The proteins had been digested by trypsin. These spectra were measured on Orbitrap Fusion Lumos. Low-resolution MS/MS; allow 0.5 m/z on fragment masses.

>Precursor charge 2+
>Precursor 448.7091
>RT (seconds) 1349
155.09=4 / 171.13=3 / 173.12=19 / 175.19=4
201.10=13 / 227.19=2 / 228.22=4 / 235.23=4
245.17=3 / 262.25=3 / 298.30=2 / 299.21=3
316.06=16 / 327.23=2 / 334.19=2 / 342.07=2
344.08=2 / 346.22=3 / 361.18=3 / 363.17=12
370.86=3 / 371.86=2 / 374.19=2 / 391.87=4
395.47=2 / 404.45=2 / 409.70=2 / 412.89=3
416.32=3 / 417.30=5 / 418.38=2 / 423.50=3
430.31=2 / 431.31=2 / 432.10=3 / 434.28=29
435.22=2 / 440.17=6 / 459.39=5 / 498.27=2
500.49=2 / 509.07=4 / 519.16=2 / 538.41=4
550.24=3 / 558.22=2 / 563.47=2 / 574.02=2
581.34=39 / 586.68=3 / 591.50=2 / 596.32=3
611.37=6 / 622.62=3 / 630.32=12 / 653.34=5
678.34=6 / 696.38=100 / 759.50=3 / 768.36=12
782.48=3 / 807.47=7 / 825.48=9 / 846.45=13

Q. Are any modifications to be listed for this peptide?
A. None to report.

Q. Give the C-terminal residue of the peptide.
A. Residue: arginine (R).

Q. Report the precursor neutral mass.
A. 895.404 Da; that is (m/z − 1.00728) times 2.

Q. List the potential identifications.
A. {"AEDFATSR": 0.99}

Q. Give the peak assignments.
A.
- 173.12: a2
- 175.19: y1
- 201.10: b2
- 245.17: y2-NH3
- 262.25: y2
- 316.06: b3
- 346.22: y3-NH3
- 363.17: y3
- 416.32: y4-H2O
- 417.30: y4-NH3
- 434.28: y4
- 581.34: y5
- 678.34: y6-H2O
- 696.38: y6
- 807.47: y7-H2O
- 825.48: y7

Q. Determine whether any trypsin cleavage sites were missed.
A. No, none.